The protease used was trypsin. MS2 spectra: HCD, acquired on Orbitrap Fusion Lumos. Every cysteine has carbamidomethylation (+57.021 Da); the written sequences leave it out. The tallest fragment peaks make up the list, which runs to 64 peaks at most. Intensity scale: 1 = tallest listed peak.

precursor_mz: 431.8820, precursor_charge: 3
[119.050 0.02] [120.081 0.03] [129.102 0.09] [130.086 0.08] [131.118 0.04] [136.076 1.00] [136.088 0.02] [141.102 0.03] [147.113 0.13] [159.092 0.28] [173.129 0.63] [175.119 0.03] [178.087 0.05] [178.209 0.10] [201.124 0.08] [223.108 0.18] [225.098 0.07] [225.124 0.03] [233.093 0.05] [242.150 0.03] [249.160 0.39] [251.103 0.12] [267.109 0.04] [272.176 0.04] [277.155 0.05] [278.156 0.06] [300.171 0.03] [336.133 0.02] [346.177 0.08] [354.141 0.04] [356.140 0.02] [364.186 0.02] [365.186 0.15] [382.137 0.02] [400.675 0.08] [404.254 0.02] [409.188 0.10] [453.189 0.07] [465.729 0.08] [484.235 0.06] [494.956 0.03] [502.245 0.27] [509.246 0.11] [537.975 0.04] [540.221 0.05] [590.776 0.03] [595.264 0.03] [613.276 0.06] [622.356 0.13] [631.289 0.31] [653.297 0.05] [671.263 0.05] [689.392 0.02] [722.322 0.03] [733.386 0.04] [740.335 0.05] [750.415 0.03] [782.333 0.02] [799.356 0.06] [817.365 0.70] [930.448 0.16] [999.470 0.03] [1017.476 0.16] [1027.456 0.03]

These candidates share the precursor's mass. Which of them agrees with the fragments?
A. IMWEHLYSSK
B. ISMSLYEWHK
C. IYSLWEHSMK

(C)

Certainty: high
Assignments: 136.076 (Y immonium) | 817.365 (y6) | 173.129 (SL-CO internal) | 249.160 (a2) | 631.289 (y5) | 159.092 (W immonium) | 502.245 (y4) | 223.108 (YS-CO internal) | 930.448 (y7) | 1017.476 (y8) | 365.186 (y3) | 147.113 (y1) | 251.103 (YS internal) | 509.246 (y8++) | 409.188 (y6++) | 129.102 (y1-H2O) | 130.086 (y1-NH3) | 201.124 (SL internal) | 465.729 (y7++) | 346.177 (b3-H2O) | 400.675 (y6-NH3++) | 453.189 (WEH internal) | 225.098 (HS internal) | 613.276 (y5-H2O) | 799.356 (y6-H2O) | 484.235 (y4-H2O) | 278.156 (y2) | 540.221 (WEHS internal) | 233.093 (YS-H2O internal) | 277.155 (b2) | 267.109 (EH internal) | 272.176 (LW-CO internal) | 354.141 (EHS internal) | 590.776 (y9++) | 999.470 (y8-H2O) | 300.171 (LW internal) | 336.133 (EHS-H2O internal) | 364.186 (b3) | 356.140 (HSM internal)